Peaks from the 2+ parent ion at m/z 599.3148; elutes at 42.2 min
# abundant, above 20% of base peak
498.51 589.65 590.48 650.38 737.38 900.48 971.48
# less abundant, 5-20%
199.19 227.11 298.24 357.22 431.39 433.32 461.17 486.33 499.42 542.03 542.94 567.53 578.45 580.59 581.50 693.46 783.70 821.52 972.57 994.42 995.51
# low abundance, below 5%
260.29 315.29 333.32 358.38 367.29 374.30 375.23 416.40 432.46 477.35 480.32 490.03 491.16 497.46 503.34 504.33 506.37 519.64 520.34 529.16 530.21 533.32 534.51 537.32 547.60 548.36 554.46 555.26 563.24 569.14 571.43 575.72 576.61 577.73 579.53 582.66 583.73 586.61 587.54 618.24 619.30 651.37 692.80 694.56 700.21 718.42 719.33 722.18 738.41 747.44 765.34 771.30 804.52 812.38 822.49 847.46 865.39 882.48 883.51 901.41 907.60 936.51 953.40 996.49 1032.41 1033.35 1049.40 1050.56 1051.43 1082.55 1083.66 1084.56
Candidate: ILAYSGLM(ox)EGK (99%)
Formula: C53H88N12O17S
Calculated mass: 1196.6111 Da
Precursor error: +3.3 ppm
Bond coverage: 8 of 10
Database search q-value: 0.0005
Order not fixed by the main ion series: G6-L7, G10-K11
Fragment matches: a2 at 199.19, b2 at 227.11, b3 at 298.24, y3-H2O at 315.29, y3 at 333.32, a4 at 433.32, y4 at 480.32, b5 at 548.36, y6 at 650.38, y6 M+1 at 651.37, b7 at 718.42, y7 at 737.38, y7 M+1 at 738.41, b8 at 865.39, y8-NH3 at 883.51, y8 at 900.48, y8 M+1 at 901.41, y9-H2O at 953.40, y9 at 971.48, y9 M+1 at 972.57, b9 at 994.42, y10 at 1084.56

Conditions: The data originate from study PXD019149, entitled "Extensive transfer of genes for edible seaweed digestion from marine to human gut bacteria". Material from Bacteroides thetaiotaomicron was analysed. Sample details: strain: 3731. Protease for the digest: trypsin. The instrument in this experiment was LTQ Orbitrap Classic; ions were fragmented by CID. Fragment masses are of low resolution, good to about 0.5 m/z.